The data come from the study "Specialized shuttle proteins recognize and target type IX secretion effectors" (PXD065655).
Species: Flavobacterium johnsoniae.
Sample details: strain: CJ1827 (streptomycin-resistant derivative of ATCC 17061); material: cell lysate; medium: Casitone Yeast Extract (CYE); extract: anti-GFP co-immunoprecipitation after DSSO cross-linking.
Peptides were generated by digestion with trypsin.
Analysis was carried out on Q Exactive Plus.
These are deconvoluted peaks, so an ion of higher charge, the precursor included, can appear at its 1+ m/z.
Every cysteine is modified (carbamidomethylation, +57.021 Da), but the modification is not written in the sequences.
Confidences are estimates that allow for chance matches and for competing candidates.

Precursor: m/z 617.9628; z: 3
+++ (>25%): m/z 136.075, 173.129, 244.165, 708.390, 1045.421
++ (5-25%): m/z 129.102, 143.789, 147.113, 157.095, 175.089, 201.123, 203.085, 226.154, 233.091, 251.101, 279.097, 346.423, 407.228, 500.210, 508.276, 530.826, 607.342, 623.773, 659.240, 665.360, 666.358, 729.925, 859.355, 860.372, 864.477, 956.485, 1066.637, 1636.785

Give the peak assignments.
147.113 [y1+ +K] | 244.165 [y2+ +P] | 407.228 [y3+ +Y] | 508.276 [y4+ +T] | 607.342 [y5+ +V] | 708.390 [y6+ +T] | 864.477 [y8+ +GV] | 201.123 [b2+ +SI] | 859.355 [b8+] | 1045.421 [b10+ +EG] | 129.102 [y1-H2O+] | 226.154 [y2-H2O+] | 173.129 [a2+] | 157.095 [int. GV] | 136.075 [imm. Y]

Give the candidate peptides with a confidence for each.
SIGHGYEDEGVTVTYPK - very strong

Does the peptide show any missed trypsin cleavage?
None.

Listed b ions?
b2, b8 and b10.

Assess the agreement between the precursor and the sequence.
From the calculated m/z, 617.9635, an error of -1.1 ppm follows.

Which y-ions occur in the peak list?
y1, y2, y3, y4, y5, y6 and y8.